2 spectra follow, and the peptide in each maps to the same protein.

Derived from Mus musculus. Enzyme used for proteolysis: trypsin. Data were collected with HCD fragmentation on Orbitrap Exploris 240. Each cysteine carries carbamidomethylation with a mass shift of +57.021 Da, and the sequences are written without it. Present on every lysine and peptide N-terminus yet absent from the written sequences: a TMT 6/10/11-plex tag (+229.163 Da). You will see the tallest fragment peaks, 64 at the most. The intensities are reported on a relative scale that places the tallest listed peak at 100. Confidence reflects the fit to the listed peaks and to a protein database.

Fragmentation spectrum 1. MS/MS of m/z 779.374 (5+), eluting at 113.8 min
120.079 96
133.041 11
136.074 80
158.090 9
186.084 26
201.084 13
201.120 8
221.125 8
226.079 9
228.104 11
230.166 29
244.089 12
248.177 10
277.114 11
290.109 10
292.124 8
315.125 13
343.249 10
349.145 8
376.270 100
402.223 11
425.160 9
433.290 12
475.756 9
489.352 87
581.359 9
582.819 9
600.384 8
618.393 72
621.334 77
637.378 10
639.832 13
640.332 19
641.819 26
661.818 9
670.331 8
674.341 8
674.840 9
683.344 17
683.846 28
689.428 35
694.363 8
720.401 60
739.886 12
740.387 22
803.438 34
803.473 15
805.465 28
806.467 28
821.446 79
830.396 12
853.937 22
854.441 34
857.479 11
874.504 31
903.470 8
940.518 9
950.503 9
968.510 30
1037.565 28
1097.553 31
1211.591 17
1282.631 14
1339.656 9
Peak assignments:
m/z 376.270: y1 +K
m/z 489.352: y2 +L
m/z 618.393: y3 +E
m/z 689.428: y4 +A
m/z 803.473: y5 +N
m/z 874.504: y6 +A
m/z 1037.565: y7 +Y
m/z 343.249: b1 +L
m/z 621.334: b3 +YD
m/z 720.401: b4 +V
m/z 821.446: b5 +T
m/z 968.510: b6 +F
m/z 1097.553: b7 +E
m/z 1211.591: b8 +N
m/z 1282.631: b9 +A
m/z 1339.656: b10 +G
m/z 600.384: y3-H2O
m/z 857.479: y6-NH3
m/z 803.438: b5-H2O
m/z 950.503: b6-H2O
m/z 940.518: a6
m/z 158.090: int. NA-CO
m/z 186.084: int. NA
m/z 201.084: int. AE
m/z 201.120: int. VT
m/z 226.079: int. EN-H2O
m/z 244.089: int. EN
m/z 277.114: int. FE
m/z 292.124: int. YQ
m/z 315.125: int. ENA
m/z 349.145: int. NAY
m/z 120.079: F immonium
m/z 133.041: C(cam) immonium
m/z 136.074: Y immonium
m/z 230.166: cleaved tag
Suggested sequence: LYDVTFENAGM[Oxidation]YQCIAENAYGSIYANAELK, 99%

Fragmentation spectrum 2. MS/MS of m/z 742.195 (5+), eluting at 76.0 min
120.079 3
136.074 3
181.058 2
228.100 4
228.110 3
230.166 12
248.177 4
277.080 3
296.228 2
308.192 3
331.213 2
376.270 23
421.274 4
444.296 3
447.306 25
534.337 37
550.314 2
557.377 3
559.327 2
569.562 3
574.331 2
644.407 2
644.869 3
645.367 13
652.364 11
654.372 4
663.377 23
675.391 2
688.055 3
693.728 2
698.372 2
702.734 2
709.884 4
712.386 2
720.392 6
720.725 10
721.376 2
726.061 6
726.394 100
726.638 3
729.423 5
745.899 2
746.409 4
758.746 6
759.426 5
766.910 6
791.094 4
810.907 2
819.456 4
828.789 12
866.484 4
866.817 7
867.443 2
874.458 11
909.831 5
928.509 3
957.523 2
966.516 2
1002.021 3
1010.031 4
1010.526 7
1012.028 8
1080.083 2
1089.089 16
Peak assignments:
m/z 376.270: y1 +K
m/z 447.306: y2 +A
m/z 534.337: y3 +S
m/z 663.377: y4 +E
m/z 331.213: b1 +T
m/z 444.296: b2 +I
m/z 557.377: b3 +L
m/z 644.407: b4 +S
m/z 759.426: b5 +D
m/z 874.458: b6 +D
m/z 766.910: b9(2+) +WKD
m/z 654.372: b11(3+) +AK
m/z 688.055: b12(3+) +T
m/z 1089.089: b13(2+) +D
m/z 726.394: b13(3+)
m/z 758.746: b14(3+) +P
m/z 791.094: b15(3+) +P
m/z 828.789: b16(3+) +I
m/z 866.484: b17(3+) +I
m/z 928.509: b19(3+) +EG
m/z 966.516: b20(3+) +N
m/z 645.367: y4-H2O
m/z 746.409: y5-CH4SO
m/z 1080.083: b13-H2O(2+)
m/z 277.080: int. M[Oxidation]E
m/z 308.192: int. PPI
m/z 421.274: int. PPII
m/z 550.314: int. PPIIE
m/z 574.331: int. KTD
m/z 230.166: cleaved tag
m/z 866.817: b17(3+) isotope
Suggested sequence: TILSDDWKDAKTDPPIIEGNM[Oxidation]ESAK, 99%

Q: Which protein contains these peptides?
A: Contactin-1 (Cntn1, P12960).

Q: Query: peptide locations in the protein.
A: LYDVTFENAGMYQCIAENAYGSIYANAELK (378-407), TILSDDWKDAKTDPPIIEGNMESAK (645-669).

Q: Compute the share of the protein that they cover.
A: 5% of the protein: 55 of 1020 residues.